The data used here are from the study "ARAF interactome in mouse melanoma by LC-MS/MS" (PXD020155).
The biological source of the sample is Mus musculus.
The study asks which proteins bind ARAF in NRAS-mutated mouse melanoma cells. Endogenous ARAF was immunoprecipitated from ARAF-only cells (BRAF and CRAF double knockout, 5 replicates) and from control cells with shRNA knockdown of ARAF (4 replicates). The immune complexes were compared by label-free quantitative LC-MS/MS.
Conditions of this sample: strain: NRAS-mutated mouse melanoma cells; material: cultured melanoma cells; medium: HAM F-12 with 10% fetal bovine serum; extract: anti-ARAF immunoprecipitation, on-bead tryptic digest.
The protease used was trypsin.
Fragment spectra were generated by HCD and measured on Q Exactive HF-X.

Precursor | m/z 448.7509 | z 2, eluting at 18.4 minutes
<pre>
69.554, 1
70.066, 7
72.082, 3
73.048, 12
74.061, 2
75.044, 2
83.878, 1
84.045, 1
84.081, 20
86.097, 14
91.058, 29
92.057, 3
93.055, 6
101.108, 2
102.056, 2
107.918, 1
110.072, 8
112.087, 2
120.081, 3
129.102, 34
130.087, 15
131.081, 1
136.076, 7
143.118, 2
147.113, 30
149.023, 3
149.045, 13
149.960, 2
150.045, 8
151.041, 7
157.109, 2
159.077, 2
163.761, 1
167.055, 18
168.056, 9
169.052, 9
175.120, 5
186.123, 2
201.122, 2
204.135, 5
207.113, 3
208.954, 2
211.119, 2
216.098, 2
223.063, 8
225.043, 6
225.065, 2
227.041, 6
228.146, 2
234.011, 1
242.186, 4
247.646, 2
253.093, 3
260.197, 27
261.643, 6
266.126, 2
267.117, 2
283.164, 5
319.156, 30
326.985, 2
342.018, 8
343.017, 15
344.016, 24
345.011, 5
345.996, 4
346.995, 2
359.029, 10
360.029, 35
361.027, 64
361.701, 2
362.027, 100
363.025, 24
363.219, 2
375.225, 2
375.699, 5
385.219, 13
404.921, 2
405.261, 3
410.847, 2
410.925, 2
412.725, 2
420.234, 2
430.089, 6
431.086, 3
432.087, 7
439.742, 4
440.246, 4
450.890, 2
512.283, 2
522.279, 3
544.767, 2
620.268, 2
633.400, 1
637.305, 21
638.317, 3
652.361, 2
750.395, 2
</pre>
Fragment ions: y1 +K (147.113) | y2 +L (260.197) | y3 +D (375.225) | y4 +H (512.283) | b3 +RLD (385.219) | b4 +H (522.279) | b4^2 (261.643) | b5 +D (637.305) | b5^2 (319.156) | b6 +L (750.395) | b6^2 (375.699) | y1-18 (129.102) | y1-17 (130.087) | y2-18 (242.186) | p-18^2 (439.742) | K-17 immonium (84.081) | L/I immonium (86.097) | K immonium (101.108) | H immonium (110.072) | R-17 immonium (112.087) | p-18^2 13C (440.246)
Possible peptides:
1. RLDHDLK [0.85]
Modifications: none
Formula: C38H65N13O12
Intensity explained: 31%
Backbone bonds with an ion: 4 of 6
Taxon: Mus musculus
Neutral mass: 895.487 Da
Order taken from the database: R1-D3